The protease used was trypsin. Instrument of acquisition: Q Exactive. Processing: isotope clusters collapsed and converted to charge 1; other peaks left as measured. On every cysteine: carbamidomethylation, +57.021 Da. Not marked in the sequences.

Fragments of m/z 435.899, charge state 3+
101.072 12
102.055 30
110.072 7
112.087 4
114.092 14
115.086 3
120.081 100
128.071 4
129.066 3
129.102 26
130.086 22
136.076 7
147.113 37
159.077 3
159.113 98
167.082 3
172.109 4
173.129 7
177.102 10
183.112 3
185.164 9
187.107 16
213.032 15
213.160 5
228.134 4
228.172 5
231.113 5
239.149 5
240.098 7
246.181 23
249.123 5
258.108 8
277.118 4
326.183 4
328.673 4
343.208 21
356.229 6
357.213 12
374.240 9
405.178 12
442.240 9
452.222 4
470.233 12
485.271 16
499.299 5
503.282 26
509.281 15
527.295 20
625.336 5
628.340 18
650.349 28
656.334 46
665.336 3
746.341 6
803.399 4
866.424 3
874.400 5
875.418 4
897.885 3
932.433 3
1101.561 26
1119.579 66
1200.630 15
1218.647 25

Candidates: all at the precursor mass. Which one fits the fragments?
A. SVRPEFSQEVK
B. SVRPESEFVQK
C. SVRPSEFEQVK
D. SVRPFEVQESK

C

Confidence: near certain, 99%
Matched peaks: 101.072: Q immonium, 102.055: E immonium, 112.087: R-NH3 immonium, 120.081: F immonium, 129.102: y1-H2O, 130.086: y1-NH3, 147.113: y1, 159.113: a2, 172.109: b3^2, 187.107: b2, 228.134: int(QV), 228.172: y2-H2O, 240.098: int(EQ-H2O), 246.181: y2, 249.123: int(EF-CO), 258.108: int(EQ), 277.118: int(EF), 326.183: b3-NH3, 328.673: b6^2, 343.208: b3, 356.229: y3-H2O, 357.213: y3-NH3, 374.240: y3, 405.178: int(FEQ), 470.233: int(RPSE), 485.271: y4-H2O, 499.299: a5, 503.282: y4, 509.281: b5-H2O, 527.295: b5, 628.340: a6, 650.349: y5, 656.334: b6, 803.399: b7, 866.424: y7, 932.433: b8, 1101.561: y9-H2O, 1119.579: y9, 1200.630: y10-H2O, 1218.647: y10